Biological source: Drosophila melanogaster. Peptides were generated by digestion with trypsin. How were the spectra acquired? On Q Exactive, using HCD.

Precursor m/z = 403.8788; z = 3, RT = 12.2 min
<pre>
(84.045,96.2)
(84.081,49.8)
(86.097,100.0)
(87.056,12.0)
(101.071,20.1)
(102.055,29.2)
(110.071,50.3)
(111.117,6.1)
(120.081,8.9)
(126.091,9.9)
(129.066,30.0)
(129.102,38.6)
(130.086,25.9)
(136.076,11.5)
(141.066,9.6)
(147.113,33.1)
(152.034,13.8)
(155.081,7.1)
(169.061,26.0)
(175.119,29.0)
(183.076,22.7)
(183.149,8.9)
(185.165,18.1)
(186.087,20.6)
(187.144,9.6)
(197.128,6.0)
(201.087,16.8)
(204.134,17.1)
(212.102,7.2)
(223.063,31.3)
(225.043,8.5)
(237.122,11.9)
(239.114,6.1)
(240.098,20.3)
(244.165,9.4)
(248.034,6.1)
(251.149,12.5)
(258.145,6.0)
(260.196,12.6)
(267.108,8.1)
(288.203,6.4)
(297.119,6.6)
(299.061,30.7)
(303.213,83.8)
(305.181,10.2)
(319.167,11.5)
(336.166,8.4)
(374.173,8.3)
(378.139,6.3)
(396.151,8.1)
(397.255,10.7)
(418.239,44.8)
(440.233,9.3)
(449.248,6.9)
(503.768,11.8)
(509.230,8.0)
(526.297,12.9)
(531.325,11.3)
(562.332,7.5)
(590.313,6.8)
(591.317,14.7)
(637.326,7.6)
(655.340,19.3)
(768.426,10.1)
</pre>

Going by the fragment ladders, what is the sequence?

The precursor has m/z 403.8788 and charge 3+, which gives a neutral mass of 1208.615 Da.

y series (read from the C-terminus; start 19.018, water plus a proton):
y1 147.113: +128.095 = K
y2 260.196: +113.083 = L/I
y3 397.255: +137.059 = H
y4 526.297: +129.042 = E
y5 655.340: +129.043 = E
y6 768.426: +113.086 = L/I
Subtract the last y ion from the whole peptide (MH+): 441.20 = a stretch that the mass alone does not identify

The steps fix {441.20}LEEHLK, where a mass stands for residues that they leave open. Read L as L or I.

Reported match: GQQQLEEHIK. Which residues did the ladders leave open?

Gap 441.20 -> GQQQ (441.197)
Whole peptide: calculated 1208.615 Da, measured 1208.615.

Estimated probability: 0.99
Matched peaks:
imm. E-18	84.045
imm. K-17	84.081
imm. L/I	86.097
imm. Q	101.071
imm. E	102.055
imm. H	110.071
y1-18	129.102
y1-17	130.086
y1	147.113
b2-17	169.061
b2	186.087
y2	260.196
b3-17	297.119
y5-18(2+)	319.167
internal-EEH-18	378.139
internal-EEH	396.151
y3	397.255
y7-17(2+)	440.233
y8-18(2+)	503.768
y4	526.297
y5-18	637.326
y5	655.340
y6	768.426